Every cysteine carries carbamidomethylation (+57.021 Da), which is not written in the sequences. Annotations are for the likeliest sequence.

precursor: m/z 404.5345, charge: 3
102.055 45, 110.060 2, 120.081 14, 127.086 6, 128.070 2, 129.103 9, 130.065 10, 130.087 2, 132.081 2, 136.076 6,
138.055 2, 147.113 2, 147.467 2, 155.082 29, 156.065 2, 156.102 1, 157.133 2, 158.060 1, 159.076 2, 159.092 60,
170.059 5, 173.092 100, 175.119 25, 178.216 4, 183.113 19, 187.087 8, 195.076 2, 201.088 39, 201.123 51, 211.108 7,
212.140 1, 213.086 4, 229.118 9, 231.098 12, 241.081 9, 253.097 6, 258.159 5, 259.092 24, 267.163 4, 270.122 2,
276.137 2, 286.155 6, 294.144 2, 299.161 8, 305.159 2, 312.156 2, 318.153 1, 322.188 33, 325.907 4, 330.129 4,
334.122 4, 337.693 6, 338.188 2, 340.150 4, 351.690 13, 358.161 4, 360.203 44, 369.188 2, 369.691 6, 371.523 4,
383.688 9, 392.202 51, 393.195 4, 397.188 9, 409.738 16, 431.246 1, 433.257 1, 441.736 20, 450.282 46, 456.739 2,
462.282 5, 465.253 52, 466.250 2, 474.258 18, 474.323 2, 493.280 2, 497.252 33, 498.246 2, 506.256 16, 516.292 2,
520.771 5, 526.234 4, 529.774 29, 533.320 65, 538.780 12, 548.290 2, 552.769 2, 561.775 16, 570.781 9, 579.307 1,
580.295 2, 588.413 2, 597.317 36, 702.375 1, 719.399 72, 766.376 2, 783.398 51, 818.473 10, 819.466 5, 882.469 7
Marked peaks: y1 +R at 175.119 | y2 +F at 322.188 | y3 +K at 450.282 | y4 +M(+15.99) at 597.317 | y4²⁺ at 299.161 | y5 +W at 783.398 | y5²⁺ at 392.202 | y6 +V at 882.469 | y6²⁺ at 441.736 | y7²⁺ +E at 506.256 | y8²⁺ +E at 570.781 | b2 +AE at 201.088 | b3 +E at 330.129 | y2-NH3 at 305.159 | y3-NH3 at 433.257 | y4-CH4SO at 533.320 | y4-H2O at 579.307 | y4-NH3 at 580.295 | y4-CH4SO²⁺ at 267.163 | y5-CH4SO at 719.399 | y5-NH3 at 766.376 | y5-CH4SO²⁺ at 360.203 | y5-NH3²⁺ at 383.688 | y6-CH4SO at 818.473 | y6-CH4SO²⁺ at 409.738 | y7-CH4SO²⁺ at 474.258 | y7-H2O²⁺ at 497.252 | y8-CH4SO²⁺ at 538.780 | y8-H2O²⁺ at 561.775 | a2 at 173.092 | int(EV-CO) at 201.123 | int(EV-H2O) at 211.108 | int(EV) at 229.118 | int(EE-CO) at 231.098 | int(EE-H2O) at 241.081 | int(VW-CO) at 258.159 | int(EE) at 259.092 | int(M(+15.99)K) at 276.137 | int(VW) at 286.155 | int(WM(+15.99)) at 334.122 | int(EEV-H2O) at 340.150 | int(EEV) at 358.161 | imm E at 102.055 | imm F at 120.081 | imm W at 159.092 | y6-CH4SO iso1 at 819.466
Best match: AEEVWM(+15.99)KFR
Reliability: 0.99
Molecular formula: C55H82N14O15S
Theoretical neutral mass: 1210.5805 Da
Mass error: +1.0 ppm
Intensity explained: 77%
Neutral mass: 1210.582 Da
Order not fixed by the main ion series: none

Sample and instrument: Experimental condition: run type: standard; material: synthetic tryptic peptide pool. Peptides were fragmented with HCD and the spectra were recorded on Orbitrap Fusion ETD. The sample consists of synthetic peptides.